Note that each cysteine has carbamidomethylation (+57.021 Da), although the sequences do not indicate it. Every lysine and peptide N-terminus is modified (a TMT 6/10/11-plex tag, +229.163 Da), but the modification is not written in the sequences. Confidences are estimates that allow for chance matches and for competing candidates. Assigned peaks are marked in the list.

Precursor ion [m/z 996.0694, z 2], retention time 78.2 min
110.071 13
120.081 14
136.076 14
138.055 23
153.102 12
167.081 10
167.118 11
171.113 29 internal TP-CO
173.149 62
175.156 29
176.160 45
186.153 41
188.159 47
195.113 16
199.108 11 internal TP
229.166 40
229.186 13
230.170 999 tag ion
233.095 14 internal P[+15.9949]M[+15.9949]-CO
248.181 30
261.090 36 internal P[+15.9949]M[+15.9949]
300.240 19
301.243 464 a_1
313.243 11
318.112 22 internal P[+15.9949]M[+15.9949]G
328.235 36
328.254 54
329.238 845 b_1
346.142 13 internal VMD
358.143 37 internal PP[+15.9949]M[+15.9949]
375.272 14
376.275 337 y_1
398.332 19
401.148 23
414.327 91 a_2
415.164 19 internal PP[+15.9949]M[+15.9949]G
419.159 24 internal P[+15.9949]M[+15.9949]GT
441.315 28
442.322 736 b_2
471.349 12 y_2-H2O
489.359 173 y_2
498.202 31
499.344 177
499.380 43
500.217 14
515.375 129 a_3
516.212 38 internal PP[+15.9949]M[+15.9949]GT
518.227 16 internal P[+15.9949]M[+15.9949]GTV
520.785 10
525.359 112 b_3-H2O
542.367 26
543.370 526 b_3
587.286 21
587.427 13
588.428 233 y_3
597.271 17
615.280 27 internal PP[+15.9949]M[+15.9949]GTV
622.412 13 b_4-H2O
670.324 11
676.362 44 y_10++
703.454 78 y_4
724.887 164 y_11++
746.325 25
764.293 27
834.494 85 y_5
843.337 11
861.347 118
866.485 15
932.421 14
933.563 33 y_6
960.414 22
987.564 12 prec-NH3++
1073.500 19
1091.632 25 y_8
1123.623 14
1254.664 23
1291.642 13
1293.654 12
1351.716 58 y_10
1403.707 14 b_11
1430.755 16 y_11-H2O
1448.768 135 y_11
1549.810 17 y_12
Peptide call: VLTPP[+15.9949]M[+15.9949]GTVMDVLK
Confidence: uncertain, 55%
Could also be: VLTPPM[+15.9949]GTVM[+15.9949]DVLK, uncertain, 45%
The site of the modification is ambiguous.
Protein's organism: Homo sapiens
Precursor neutral mass: 1990.124 Da

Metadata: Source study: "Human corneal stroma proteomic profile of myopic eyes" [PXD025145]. The sample material stems from Homo sapiens. Cross-sectional case-control study comparing the corneal stroma proteome of eyes with low versus high myopia, using lenticules removed during small incision lenticule extraction surgery. Nine eyes per group were pooled into three mixtures per group, labelled with TMT and analysed together in one multiplex split into fractions; key proteins were validated by PRM. The sample: run type: fraction series; material: corneal stroma tissue (surgical lenticule); clinical group: myopia; tmt channels: low myopia (3 pools) and high myopia (3 pools); fraction: fraction 14. Enzyme: trypsin. MS instrument: Q Exactive | fragmentation: HCD.